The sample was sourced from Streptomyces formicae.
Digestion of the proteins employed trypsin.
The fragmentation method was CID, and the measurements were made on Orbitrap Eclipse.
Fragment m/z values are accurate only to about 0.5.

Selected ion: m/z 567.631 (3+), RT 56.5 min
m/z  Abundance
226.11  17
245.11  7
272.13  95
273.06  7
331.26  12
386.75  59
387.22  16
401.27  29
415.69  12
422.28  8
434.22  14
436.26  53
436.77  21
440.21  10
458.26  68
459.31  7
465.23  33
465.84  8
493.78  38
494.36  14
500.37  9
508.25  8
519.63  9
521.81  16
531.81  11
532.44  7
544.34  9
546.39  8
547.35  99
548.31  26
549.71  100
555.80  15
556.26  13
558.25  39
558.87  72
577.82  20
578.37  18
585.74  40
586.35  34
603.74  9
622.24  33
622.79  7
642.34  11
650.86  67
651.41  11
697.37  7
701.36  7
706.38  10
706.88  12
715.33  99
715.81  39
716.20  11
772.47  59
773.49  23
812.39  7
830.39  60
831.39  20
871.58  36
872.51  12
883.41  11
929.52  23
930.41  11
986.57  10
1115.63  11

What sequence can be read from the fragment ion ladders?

A precursor at m/z 567.631 with charge 3+ means a neutral mass of 1699.871 Da.

y-ion ladder, read starting at the C-terminus, from H2O plus a proton (19.018):
y2 272.13: +253.11 = perhaps P + R (order unknown)
y3 401.27: +129.14 = E
y4 458.26: +56.99 = G
y5 586.35: +128.09 = Q
y6 715.33: +128.98 = E
y7 830.39: +115.06 = D
y8 929.52: +99.13 = V
Final y -> MH+: 771.36 = an unread stretch

From a start of one proton (1.007), the b ions read from the N-terminal end:
b1 434.22: +433.21 = E with the terminal +304.21
b2 547.35: +113.13 = L/I
b4 772.47: +225.12 = perhaps P + Q (order unknown)
b5 871.58: +99.11 = V
b6 986.57: +114.99 = D
b7 1115.63: +129.06 = E

So far the sequence reads (tmtpro)-EL<gap 225.12>VDEQGE<gap 253.11>, with masses in place of the unread parts. Any L could be I.

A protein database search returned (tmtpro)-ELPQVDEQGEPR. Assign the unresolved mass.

Gap 225.12 -> PQ (225.111)
Gap 253.11 -> PR (253.154)
Peptide mass: 1699.870 Da (calculated).

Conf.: 0.99
Fragment matches:
y2: 272.13
y3: 401.27
y4: 458.26
y5: 586.35
y6: 715.33
y7: 830.39
y7^2: 415.69
y8: 929.52
y8^2: 465.23
y10^2: 577.82
b1: 434.22
b2: 547.35
b4: 772.47
b5: 871.58
b6: 986.57
b6^2: 493.78
b7: 1115.63
b7^2: 558.25
b8^2: 622.24
b9^2: 650.86
b10^2: 715.81
y4-H2O: 440.21
y6-H2O: 697.37
y7-H2O: 812.39
b10-H2O^2: 706.38
y4 isotope: 459.31
b2 isotope: 548.31
b4 isotope: 773.49
y7 isotope: 831.39
b5 isotope: 872.51
y8 isotope: 930.41